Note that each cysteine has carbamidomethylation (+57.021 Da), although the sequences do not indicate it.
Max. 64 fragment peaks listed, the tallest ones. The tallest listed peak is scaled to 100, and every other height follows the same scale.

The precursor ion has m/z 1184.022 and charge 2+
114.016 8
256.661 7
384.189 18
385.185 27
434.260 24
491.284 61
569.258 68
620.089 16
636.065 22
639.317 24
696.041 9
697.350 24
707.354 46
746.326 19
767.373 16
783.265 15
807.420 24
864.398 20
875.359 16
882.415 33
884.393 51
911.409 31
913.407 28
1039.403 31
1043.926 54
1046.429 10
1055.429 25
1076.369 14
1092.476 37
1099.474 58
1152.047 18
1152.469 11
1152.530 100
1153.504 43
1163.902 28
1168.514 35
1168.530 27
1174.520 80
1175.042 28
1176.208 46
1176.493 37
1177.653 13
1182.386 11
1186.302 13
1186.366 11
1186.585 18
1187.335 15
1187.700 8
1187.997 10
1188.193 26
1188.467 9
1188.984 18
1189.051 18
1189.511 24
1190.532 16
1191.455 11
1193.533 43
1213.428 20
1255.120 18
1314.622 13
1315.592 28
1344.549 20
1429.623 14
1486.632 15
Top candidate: APNTPASGANGDGSM(+15.99)SQ(+0.98)TQSGSTVK
Certainty: weak, 60%
Other possibilities: APNTPASGANGDGSM(+15.99)SQTQ(+0.98)SGSTVK (very weak, 25%)
The doubt is over which residue is modified.
Peaks accounted for for the leading candidate: 384.189 is b4 | 434.260 is y4 | 491.284 is y5 | 639.317 is b7 | 767.373 is b9 | 807.420 is y8 | 864.398 is b10-NH3 | 1092.476 is b13-H2O | 1152.530 is y11-H2O | 1153.504 is y11-NH3 | 1344.549 is b15 | 1429.623 is y14 | 1486.632 is y15

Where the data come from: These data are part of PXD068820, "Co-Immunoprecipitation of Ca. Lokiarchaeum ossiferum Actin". Biological source: Candidatus Lokiarchaeum ossiferum. Conditions of this sample: material: formaldehyde-crosslinked cell lysate; treatment: IgG beads (control); extract: immunoprecipitation, on-bead digest. Digestion was done with trypsin. Measured on timsTOF HT.